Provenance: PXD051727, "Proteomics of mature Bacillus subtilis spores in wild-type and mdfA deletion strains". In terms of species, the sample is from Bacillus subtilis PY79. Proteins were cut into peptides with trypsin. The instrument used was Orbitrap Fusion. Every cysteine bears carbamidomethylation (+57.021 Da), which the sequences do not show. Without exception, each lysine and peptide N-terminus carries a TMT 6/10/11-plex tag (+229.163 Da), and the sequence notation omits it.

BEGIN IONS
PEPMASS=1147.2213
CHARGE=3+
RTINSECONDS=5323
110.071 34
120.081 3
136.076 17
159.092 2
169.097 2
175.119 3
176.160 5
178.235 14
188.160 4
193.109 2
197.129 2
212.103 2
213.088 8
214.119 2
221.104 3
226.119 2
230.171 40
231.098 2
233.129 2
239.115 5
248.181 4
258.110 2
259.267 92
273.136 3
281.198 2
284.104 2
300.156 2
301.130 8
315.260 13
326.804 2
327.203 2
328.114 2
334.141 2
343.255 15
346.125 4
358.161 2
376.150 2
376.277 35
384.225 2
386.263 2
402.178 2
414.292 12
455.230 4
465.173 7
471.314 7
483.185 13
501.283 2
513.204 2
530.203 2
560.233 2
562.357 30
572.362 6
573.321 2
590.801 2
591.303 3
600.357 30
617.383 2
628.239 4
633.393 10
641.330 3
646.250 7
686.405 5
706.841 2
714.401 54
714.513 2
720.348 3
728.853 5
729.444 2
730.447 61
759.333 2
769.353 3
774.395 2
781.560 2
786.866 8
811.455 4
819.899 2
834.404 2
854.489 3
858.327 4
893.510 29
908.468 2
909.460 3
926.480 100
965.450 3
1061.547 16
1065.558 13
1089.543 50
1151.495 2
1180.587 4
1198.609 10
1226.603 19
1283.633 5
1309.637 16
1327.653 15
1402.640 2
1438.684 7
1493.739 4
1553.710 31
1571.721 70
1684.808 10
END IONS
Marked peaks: 376.28 [y1], 562.36 [y2], 633.39 [y3], 730.45 [y4], 893.51 [y5], 1065.56 [y7], 1180.59 [y8], 590.80 [y8²⁺], 1309.64 [y9], 1493.74 [y11], 343.26 [b1], 414.29 [b2], 471.31 [b3], 600.36 [b4], 714.40 [b5], 811.46 [b6], 926.48 [b7], 1089.54 [b8], 1226.60 [b9], 1327.65 [b10], 728.85 [b11²⁺], 1571.72 [b12], 1684.81 [b13], 908.47 [b7-H2O], 909.46 [b7-NH3], 1438.68 [b11-H2O], 1553.71 [b12-H2O], 315.26 [a1], 572.36 [a4], 686.41 [a5], 1061.55 [a8], 1198.61 [a9], 169.10 [internal PA], 212.10 [internal NP], 213.09 [internal PD], 221.10 [internal HT-H2O], 231.10 [internal TE], 239.12 [internal HT], 258.11 [internal AGE], 273.14 [internal YH-CO], 301.13 [internal YH], 328.11 [internal TED-H2O], 346.13 [internal TED], 358.16 [internal EDL], 376.15 [internal PDY], 402.18 [internal YHT], 483.19 [internal HTED], 110.07 [H immonium], 120.08 [F immonium], 136.08 [Y immonium], 159.09 [W immonium], 230.17 [tag ion], 591.30 [y8²⁺+i]
Assignment: IAGENPDYHTEDLFNAIEN[+0.9840]GDYPAWK picked at isotope +1 0.75 or IAGENPDYHTEDLFN[+0.9840]AIEN[+0.9840]GDYPAWK 0.15
Organism: Bacillus subtilis